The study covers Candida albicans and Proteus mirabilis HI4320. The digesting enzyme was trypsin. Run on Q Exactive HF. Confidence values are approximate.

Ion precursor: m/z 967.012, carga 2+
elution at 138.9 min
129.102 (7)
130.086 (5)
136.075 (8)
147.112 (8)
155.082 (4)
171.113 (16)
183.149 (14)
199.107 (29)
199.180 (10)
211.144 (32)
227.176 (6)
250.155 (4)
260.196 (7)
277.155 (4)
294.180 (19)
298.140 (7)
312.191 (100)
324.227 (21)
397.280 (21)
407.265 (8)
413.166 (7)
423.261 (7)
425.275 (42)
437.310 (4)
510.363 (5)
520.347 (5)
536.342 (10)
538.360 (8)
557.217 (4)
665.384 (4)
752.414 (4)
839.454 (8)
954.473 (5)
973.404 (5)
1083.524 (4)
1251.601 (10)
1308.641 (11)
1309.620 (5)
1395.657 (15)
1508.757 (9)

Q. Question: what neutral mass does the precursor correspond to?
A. With 1.00728 as the proton mass, (m/z − 1.00728) × 2 = 1932.009 Da.

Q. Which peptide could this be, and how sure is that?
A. TPLIISGPAEDSSELYIK
Reliability: confident, 99%

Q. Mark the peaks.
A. 147.112 = y(1) +K, 260.196 = y(2) +I, 423.261 = y(3) +Y, 536.342 = y(4) +L, 665.384 = y(5) +E, 752.414 = y(6) +S, 839.454 = y(7) +S, 954.473 = y(8) +D, 1083.524 = y(9) +E, 1251.601 = y(11) +PA, 1308.641 = y(12) +G, 1395.657 = y(13) +S, 1508.757 = y(14) +I, 199.107 = b(2) +TP, 312.191 = b(3) +L, 425.275 = b(4) +I, 538.360 = b(5) +I, 129.102 = y(1)-H2O, 130.086 = y(1)-NH3, 294.180 = b(3)-H2O, 407.265 = b(4)-H2O, 520.347 = b(5)-H2O, 171.113 = a(2), 397.280 = a(4), 510.363 = a(5), 155.082 = internal GP, 183.149 = internal PL-CO, 199.180 = internal LI-CO, 211.144 = internal PL, 227.176 = internal LI, 277.155 = internal LY, 298.140 = internal PAE, 324.227 = internal PLI, 413.166 = internal PAED, 437.310 = internal PLII, 136.075 = imm Y